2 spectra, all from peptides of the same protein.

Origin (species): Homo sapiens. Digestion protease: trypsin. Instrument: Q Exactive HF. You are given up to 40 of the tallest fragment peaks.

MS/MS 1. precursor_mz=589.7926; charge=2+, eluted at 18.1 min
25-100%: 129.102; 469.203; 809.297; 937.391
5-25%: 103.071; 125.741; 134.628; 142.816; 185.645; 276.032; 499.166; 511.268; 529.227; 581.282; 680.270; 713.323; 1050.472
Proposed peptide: KLKEQC[Carbamidomethyl]GC[Carbamidomethyl]R
Conf.: 99%
Other possibilities: nothing close
Identified fragments: [(469.203, "y7^2"), (581.282, "p-NH3^2"), (809.297, "y6"), (937.391, "y7"), (1050.472, "y8")]

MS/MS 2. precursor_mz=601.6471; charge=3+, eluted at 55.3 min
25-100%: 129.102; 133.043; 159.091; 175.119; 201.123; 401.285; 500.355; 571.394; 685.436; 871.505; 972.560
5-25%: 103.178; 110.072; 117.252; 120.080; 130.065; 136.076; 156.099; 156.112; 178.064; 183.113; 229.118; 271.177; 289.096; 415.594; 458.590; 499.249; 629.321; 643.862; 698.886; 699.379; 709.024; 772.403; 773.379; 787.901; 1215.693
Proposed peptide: DLC[Carbamidomethyl]QADKTWNAVLLR
Conf.: 99%
Other possibilities: nothing close
Identified fragments: [(133.043, "imm. C(cam)"), (159.091, "imm. W"), (175.119, "y1"), (201.123, "a2"), (229.118, "b2"), (271.177, "y2-NH3"), (289.096, "int(C[Carbamidomethyl]Q)"), (401.285, "y3"), (500.355, "y4"), (571.394, "y5"), (643.862, "y11^2"), (685.436, "y6"), (698.886, "y12-H2O^2"), (699.379, "y12-NH3^2"), (787.901, "y13^2"), (871.505, "y7"), (972.560, "y8"), (1215.693, "y10")]

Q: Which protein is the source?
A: UDP-glucose 4-epimerase (GALE, Q14376).

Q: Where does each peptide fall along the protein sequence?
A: DLCQADKTWNAVLLR (170-184), KLKEQCGCR (257-265).

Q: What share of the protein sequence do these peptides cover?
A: Sequence coverage: 24/348 residues, 7%.